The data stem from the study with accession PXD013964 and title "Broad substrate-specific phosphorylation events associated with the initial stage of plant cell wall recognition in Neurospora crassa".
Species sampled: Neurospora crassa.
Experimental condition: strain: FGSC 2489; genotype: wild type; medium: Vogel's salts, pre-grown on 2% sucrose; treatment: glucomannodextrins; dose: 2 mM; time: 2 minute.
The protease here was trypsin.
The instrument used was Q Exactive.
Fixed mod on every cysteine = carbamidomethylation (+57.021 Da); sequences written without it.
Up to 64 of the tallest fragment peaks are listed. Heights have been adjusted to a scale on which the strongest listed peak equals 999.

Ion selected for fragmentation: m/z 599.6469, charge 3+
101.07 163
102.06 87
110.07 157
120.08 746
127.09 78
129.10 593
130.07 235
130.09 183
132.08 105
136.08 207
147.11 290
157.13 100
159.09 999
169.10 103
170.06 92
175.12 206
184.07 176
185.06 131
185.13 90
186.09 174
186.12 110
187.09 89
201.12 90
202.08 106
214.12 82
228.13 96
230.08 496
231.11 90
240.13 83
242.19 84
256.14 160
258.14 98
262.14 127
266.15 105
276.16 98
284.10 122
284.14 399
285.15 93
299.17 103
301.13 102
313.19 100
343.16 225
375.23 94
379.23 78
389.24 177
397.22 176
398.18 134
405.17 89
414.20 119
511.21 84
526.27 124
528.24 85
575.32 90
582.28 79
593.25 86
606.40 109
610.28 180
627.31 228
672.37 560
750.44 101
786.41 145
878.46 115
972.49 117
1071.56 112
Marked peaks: {"immonium W": 159.09, "y1-18": 129.10, "y5": 672.37, "b2": 230.08, "y1": 147.11, "b6": 627.31, "b3": 343.16, "y1-17": 130.09, "b6-17": 610.28, "y3": 389.24, "int PWI": 397.22, "y6": 786.41, "int WNP": 398.18, "int PWIE": 526.27, "b4": 414.20, "y7": 972.49, "y8": 1071.56, "a2": 202.08, "int NLA": 299.17, "int NVV": 313.19, "y2": 276.16, "y2-18": 258.14, "int ANV": 285.15, "y4": 575.32, "immonium E": 102.06, "b5": 528.24}
Candidates, best first:
1. DNLANVVVWNPWIEK (99%)
Elemental formula: C84H125N21O23
Mass error: -3.8 ppm
Intensity explained: 52%
Protein: Glucose-6-phosphate 1-epimerase (NCU02786, V5IRA9)
Residues whose order the peaks leave open: D1-N2